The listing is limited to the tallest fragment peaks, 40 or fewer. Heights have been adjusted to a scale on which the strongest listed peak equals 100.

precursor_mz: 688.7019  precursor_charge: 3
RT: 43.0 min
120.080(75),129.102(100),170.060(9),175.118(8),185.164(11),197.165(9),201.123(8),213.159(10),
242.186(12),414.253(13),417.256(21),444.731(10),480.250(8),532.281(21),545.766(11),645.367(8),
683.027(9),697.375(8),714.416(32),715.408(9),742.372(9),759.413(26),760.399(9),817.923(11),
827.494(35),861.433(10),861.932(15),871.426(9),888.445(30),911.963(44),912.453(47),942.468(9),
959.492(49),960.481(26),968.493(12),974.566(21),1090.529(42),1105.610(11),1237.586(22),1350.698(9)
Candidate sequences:
#1 KITSGLNLFMAENIDNRK (prob. 99%)
Modified residues: none | Molecular formula: C89H150N26O28S | Monoisotopic mass: 2063.0834 Da | Share of listed intensity explained: 82% | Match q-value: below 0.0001 | Protein: Protein sepa-1 (sepa-1, G5EC37) | Precursor neutral mass: 2063.084 Da
What each peak is: 417.26 is y3+, 532.28 is y4+, 645.37 is y5+, 759.41 is y6+, 888.45 is y7+, 444.73 is y7++, 959.49 is y8+, 480.25 is y8++, 1090.53 is y9+, 545.77 is y9++, 1237.59 is y10+, 1350.70 is y11+, 817.92 is y14++, 861.43 is y15++, 911.96 is y16++, 968.49 is y17++, 242.19 is b2+, 714.42 is b7+, 827.49 is b8+, 414.25 is b8++, 974.57 is b9+, 1105.61 is b10+, 129.10 is y1-H2O+, 742.37 is y6-NH3+, 871.43 is y7-NH3+, 942.47 is y8-NH3+, 697.38 is b7-NH3+, 683.03 is precursor-NH3+++, 120.08 is immonium F, 861.93 is y15++ isotope

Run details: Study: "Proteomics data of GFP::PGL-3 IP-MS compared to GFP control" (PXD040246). Source organism: Caenorhabditis elegans. Sample details: material: embryos; treatment: heat stress (26 °C); extract: GFP-Trap immunoprecipitation. The proteins underwent trypsin digestion. The instrument in this experiment was Orbitrap Exploris 480; ions were fragmented by HCD.